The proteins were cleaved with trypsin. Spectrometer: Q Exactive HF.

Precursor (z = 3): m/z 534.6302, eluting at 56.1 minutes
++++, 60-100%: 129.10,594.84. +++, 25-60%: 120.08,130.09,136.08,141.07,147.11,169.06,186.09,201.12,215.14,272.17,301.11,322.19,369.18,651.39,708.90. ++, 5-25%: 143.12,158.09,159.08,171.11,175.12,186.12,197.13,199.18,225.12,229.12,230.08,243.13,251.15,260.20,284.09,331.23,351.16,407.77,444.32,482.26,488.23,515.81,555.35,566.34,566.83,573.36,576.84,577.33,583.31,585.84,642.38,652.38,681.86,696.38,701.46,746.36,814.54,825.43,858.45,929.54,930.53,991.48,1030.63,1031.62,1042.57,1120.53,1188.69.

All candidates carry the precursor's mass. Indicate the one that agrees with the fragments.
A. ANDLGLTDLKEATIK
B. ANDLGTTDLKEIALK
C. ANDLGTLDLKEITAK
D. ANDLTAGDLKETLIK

B, which is ANDLGTTDLKEIALK.

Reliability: firm
Peak identities: 129.10 y1-H2O+, 130.09 y1-NH3+, 141.07 int(GT-H2O), 143.12 int(LG-CO), 147.11 y1+, 158.09 a2+, 159.08 int(GT), 169.06 b2-NH3+, 171.11 int(LG), 186.09 b2+, 201.12 int(DL-CO), 215.14 int(EI-CO), 225.12 int(EI-H2O), 229.12 int(DL), 230.08 int(ND), 243.13 int(EI), 260.20 y2+, 284.09 b3-NH3+, 301.11 b3+, 331.23 y3+, 407.77 y7++, 444.32 y4+, 515.81 y9++, 555.35 y5-H2O+, 566.34 y10++, 573.36 y5+, 585.84 y11-H2O++, 594.84 y11++, 642.38 y12-H2O++, 651.39 y12++, 701.46 y6+, 708.90 y13++, 814.54 y7+, 1030.63 y9+, 1188.69 y11+